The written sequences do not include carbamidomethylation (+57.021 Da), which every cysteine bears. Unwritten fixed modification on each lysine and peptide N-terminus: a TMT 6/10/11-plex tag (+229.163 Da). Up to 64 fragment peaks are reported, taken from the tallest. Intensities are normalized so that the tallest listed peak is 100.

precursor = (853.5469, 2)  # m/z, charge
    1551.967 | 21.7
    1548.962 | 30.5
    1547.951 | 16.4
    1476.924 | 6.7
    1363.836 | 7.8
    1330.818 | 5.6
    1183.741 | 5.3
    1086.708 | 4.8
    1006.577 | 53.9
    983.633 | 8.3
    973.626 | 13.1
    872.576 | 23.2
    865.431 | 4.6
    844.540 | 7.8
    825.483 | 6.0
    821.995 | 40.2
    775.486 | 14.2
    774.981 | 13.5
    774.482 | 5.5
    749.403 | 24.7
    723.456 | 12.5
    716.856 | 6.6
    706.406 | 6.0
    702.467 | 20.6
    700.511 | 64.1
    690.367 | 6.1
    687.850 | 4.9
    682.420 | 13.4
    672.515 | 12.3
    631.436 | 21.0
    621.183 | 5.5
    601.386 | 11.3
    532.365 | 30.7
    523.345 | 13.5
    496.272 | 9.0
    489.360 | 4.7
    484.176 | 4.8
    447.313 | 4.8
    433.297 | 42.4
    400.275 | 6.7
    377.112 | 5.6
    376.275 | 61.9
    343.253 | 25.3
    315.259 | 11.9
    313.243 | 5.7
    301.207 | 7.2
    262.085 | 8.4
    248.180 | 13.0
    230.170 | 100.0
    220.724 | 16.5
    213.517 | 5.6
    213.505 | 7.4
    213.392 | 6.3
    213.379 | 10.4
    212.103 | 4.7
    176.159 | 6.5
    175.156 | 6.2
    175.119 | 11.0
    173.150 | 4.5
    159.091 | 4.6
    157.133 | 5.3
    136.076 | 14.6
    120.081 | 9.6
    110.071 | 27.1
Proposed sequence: LKPGESLFK
Certainty: 99%
Modifications: only the fixed ones
Formula: C72[13C]12H139N14[15N]3O19
Error: +2.7 ppm
Intensity explained: 42%
Bonds covered: 5 of 8
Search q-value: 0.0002
Protein: Crp/Fnr family transcriptional regulator (DQK91_04920, A0A6P1ZJV6)
Position in protein: 60-68
Protein's organism: Oceanidesulfovibrio marinus
Observed mass: 1705.079 Da
Order not shown by the fragments: P3-E5, S6-L7
What each peak is: 230.170 cleaved tag, 700.511 b2+, 376.275 y1+, 1006.577 y7+, 343.253 b1+, 523.345 y2+, 682.420 y8++, 723.456 y4+, 672.515 a2+, 315.259 a1+, 120.081 Imm-F, 983.633 b5+, 1363.836 y8+, 844.540 p-H2O++, 1330.818 b8+, 1183.741 b7+

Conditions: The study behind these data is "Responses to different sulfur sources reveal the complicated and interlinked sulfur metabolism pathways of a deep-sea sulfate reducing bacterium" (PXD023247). In terms of species, the sample is from Oceanidesulfovibrio marinus. Digest: trypsin. Tandem mass spectra were obtained on Q Exactive Plus by means of HCD fragmentation.